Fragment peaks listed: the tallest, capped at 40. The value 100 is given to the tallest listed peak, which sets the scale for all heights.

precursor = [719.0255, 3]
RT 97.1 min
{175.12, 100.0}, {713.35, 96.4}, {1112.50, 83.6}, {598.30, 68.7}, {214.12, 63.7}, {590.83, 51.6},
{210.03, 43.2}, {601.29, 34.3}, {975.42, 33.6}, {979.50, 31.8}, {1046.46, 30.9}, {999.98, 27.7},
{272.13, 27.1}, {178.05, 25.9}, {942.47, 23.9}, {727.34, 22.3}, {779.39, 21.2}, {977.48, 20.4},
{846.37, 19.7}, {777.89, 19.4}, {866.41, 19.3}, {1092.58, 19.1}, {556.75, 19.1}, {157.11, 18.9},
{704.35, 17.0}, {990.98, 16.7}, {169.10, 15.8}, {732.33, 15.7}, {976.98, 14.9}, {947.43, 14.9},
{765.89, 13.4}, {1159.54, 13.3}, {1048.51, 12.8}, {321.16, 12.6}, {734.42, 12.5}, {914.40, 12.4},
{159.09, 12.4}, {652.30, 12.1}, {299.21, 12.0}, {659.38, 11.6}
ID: RDTVEMNEAILREPYYR
Match confidence: confident
Modifications: none
Error: +0.9 ppm
Explained intensity: 65%
Taxon: Leishmania tarentolae
Observed mass: 2154.055 Da
Residues the ladder does not order: T3-E5, L11-R12, P14-Y16
Marked peaks: 157.11 = y1-H2O; 175.12 = y1; 272.13 = b2; 321.16 = y2-NH3; 590.83 = y9++; 598.30 = y4; 601.29 = b5; 713.35 = p-NH3+++; 727.34 = y5; 732.33 = b6; 777.89 = y12++; 779.39 = b13++; 846.37 = b7; 866.41 = y6-NH3; 942.47 = y15++; 947.43 = a8; 975.42 = b8; 979.50 = y7-NH3; 990.98 = b16++; 999.98 = y16++; 1046.46 = b9; 1092.58 = y8-NH3; 1159.54 = b10

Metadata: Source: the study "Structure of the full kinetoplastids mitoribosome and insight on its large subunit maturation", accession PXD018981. Species in the dataset: Leishmania tarentolae and Trypanosoma cruzi cruzi. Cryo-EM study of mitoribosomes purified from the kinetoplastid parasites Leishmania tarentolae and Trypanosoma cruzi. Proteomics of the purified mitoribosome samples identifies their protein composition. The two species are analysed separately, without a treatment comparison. Protease used: trypsin. MS/MS on Q Exactive, fragmentation by HCD.